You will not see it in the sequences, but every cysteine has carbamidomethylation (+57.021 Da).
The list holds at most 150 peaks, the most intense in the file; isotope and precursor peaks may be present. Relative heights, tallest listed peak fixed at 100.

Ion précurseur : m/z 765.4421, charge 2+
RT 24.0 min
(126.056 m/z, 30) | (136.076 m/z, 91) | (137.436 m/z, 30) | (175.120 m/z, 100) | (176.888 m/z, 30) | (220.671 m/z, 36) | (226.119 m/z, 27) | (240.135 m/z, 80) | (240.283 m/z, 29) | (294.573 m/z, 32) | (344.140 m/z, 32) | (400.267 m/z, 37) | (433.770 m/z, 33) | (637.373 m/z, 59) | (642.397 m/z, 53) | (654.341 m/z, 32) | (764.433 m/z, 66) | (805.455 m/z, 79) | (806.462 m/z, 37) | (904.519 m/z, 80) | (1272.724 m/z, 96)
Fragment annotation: Imm-Y 136.076; y1+ 175.120; b2-H2O+ 240.135; y3+ 400.267; y5+ 642.397; y6+ 805.455; y6+ isotope 806.462; y7+ 904.519; y11+ 1272.724
Ranking: {"KEPGTLVYIEKPR": "98%"}
Mods: none
Elemental formula: C70H116N18O20
Calculated monoisotopic mass: 1528.8613 Da
Precursor error: +5.4 ppm
Explained intensity: 60%
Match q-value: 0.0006
Neutral mass: 1528.870 Da

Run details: Sample from Mus musculus. Conditions of this sample: strain: C57BL/6; material: testis extract; genotype: Mael knockout; time: 3 months of age; treatment: anti-ORF1p immunoprecipitation; rnase treatment: none. Enzyme used for proteolysis: trypsin. Peptides were fragmented with HCD and the spectra were recorded on Q Exactive.